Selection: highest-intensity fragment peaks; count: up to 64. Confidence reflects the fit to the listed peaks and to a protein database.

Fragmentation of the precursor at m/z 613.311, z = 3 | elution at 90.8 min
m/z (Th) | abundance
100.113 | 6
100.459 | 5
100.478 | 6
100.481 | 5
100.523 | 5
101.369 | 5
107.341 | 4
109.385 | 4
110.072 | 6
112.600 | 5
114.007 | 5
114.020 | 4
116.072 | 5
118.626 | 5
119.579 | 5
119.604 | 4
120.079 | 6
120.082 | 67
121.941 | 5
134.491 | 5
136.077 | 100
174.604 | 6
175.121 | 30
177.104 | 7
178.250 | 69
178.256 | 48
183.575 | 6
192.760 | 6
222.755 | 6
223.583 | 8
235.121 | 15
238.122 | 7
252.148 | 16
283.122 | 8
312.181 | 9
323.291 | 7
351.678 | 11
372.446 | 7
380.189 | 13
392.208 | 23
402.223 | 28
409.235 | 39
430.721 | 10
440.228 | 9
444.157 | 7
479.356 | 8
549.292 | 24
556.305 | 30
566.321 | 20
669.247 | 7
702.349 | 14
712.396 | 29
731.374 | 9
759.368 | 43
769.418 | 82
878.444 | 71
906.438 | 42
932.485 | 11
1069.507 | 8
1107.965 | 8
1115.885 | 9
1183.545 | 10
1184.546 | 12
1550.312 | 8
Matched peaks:
m/z 175.121: y1
m/z 312.181: y2
m/z 409.235: y3
m/z 556.305: y4
m/z 712.396: y6
m/z 769.418: y7
m/z 932.485: y8
m/z 402.223: b2
m/z 549.292: b3
m/z 702.349: b4
m/z 351.678: b4^2
m/z 759.368: b5
m/z 380.189: b5^2
m/z 906.438: b6
m/z 1069.507: b7
m/z 1183.545: b9
m/z 392.208: y3-NH3
m/z 731.374: a5
m/z 878.444: a6
m/z 235.121: internal PH
m/z 110.072: Imm-H
m/z 120.082: Imm-F
m/z 136.077: Imm-Y
m/z 1184.546: b9 isotope
Peptide: [+229.1629]-GDFH[+15.9949]GFYGGVFPHR
Probability: 0.90
Formula: C84[13C]4H117N22[15N]O21; Matched intensity: 66%; Cleavages seen: 12 of 13; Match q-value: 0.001; Source protein: Transcriptional regulator, MarR family (Dhaf_0324, B8G0X2); Stretches of unproven order: G1-D2

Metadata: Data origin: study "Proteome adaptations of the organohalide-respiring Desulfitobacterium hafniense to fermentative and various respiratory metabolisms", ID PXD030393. Sample organism: Desulfitobacterium hafniense DCB-2. Experimental condition: strain: DCB-2; material: cells; extract: OFF-Gel peptide fraction; fraction: 10. The peptides come from proteins digested with trypsin. Mass spectrometer: Orbitrap Fusion Lumos. Fragmentation method: HCD.